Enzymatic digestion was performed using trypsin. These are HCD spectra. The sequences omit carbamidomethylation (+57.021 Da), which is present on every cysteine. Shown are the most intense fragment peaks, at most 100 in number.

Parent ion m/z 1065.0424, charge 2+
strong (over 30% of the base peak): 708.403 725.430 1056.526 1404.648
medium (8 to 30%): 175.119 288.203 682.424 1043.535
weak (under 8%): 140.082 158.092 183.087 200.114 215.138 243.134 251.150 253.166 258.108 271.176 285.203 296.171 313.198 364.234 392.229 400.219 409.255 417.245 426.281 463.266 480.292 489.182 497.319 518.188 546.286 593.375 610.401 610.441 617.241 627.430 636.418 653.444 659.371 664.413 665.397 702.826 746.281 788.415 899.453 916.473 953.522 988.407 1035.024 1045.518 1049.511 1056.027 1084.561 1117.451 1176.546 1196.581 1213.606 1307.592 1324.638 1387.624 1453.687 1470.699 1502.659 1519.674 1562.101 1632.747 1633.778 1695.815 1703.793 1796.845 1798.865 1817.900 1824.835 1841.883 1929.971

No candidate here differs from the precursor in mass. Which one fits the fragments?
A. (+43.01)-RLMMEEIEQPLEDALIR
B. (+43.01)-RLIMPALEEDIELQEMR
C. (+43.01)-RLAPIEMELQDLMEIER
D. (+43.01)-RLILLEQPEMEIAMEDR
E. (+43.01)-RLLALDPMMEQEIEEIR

E, (+43.01)-RLLALDPMMEQEIEEIR. Ion types: b and y; matched: 6 for A, 8 for B, 6 for C, 6 for D and 27 for E.

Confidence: secure
Peaks accounted for:
  158.092 y1-NH3
  175.119 y1
  200.114 b1
  215.138 int(EI-CO)
  243.134 int(EI)
  258.108 int(EQ)
  271.176 y2-NH3
  285.203 a2
  288.203 y2
  296.171 b2-NH3
  313.198 b2
  400.219 y3-NH3
  409.255 b3-NH3
  417.245 y3
  426.281 b3
  480.292 b4-NH3
  489.182 int(PMME)
  497.319 b4
  518.188 int(MEQE)
  546.286 y4
  593.375 b5-NH3
  610.401 b5
  617.241 int(PMMEQ)
  659.371 y5
  702.826 y11++
  708.403 b6-NH3
  725.430 b6
  746.281 int(PMMEQE)
  788.415 y6
  899.453 y7-NH3
  916.473 y7
  953.522 b8
  1045.518 y8
  1056.027 p-H2O++
  1056.526 p-NH3++
  1084.561 b9
  1176.546 y9
  1196.581 b10-NH3
  1213.606 b10
  1307.592 y10
  1324.638 b11-NH3
  1387.624 y11-NH3
  1404.648 y11
  1453.687 b12-NH3
  1470.699 b12
  1502.659 y12-NH3
  1519.674 y12
  1632.747 y13
  1695.815 b14-NH3
  1703.793 y14
  1798.865 y15-H2O
  1824.835 b15-NH3
  1841.883 b15
  1929.971 y16